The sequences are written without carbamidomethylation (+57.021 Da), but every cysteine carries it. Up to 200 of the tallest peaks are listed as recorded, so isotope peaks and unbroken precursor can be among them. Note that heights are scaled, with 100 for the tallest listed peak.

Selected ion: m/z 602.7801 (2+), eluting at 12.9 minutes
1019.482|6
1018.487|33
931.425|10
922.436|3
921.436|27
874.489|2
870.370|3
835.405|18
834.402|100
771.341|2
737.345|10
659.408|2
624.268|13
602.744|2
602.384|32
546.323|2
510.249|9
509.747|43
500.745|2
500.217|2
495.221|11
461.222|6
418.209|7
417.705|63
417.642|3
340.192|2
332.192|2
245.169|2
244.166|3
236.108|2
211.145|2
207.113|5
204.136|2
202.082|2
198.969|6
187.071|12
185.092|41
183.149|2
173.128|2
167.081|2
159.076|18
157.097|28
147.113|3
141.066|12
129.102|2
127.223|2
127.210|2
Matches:
  GEPSPLECSTK, 99%
Modified residues: only the fixed ones | Theoretical neutral mass: 1203.5442 Da | Share of listed intensity explained: 83% | Bond coverage: 8 of 10 | Measured neutral mass: 1203.546 Da | Order taken from the database: G1-E2, S9-T10
Fragment annotation: 129.102 [y1-H2O], 147.113 [y1], 157.097 [int. PS-CO], 159.076 [a2], 167.081 [int. PS-H2O], 183.149 [int. PL-CO], 185.092 [int. PS], 187.071 [b2], 211.145 [int. PL], 417.705 [y7++], 418.209 [y7++ M+1], 461.222 [y8++], 495.221 [y4], 500.217 [int. PLEC], 500.745 [y9-H2O++], 509.747 [y9++], 510.249 [y9++ M+1], 624.268 [y5], 737.345 [y6], 834.402 [y7], 835.405 [y7 M+1], 870.370 [b8], 921.436 [y8], 922.436 [y8 M+1], 1018.487 [y9], 1019.482 [y9 M+1]

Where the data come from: The proteins had been digested by trypsin. How were the ions fragmented? By HCD.